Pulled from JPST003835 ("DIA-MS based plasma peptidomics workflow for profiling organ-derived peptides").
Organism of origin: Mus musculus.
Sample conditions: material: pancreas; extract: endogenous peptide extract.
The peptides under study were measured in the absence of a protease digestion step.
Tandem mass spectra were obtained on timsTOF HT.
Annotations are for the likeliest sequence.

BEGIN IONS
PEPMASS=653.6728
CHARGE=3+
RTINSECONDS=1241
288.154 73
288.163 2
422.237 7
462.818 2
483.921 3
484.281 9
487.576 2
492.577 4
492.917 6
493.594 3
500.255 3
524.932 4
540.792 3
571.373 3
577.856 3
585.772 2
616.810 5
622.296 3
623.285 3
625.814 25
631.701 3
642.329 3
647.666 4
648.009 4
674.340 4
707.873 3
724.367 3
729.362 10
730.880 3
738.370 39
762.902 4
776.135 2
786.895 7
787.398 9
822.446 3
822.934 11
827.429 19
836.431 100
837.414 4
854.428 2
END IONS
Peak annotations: 288.154 is y3, 422.237 is PQPV internal, 484.281 is y5, 500.255 is b5, 616.810 is b12-18^2, 623.285 is PEPPAM internal, 625.814 is b12^2, 647.666 is parent-18^3, 648.009 is parent-17^3, 674.340 is b13^2, 729.362 is b14-18^2, 738.370 is b14^2, 786.895 is b15^2, 787.398 is y16^2, 827.429 is b16-18^2, 836.431 is b16^2, 837.414 is b8-17, 854.428 is b8
Proposed peptide: EQKGGKPEPPAMPQPVPTA - 0.90
Theoretical neutral mass: 1957.9931 Da; Explained intensity: 81%; Backbone bonds with an ion: 8 of 18; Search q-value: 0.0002; Source protein: Small ribosomal subunit protein uS3 (Rps3, P62908); Taxon: Mus musculus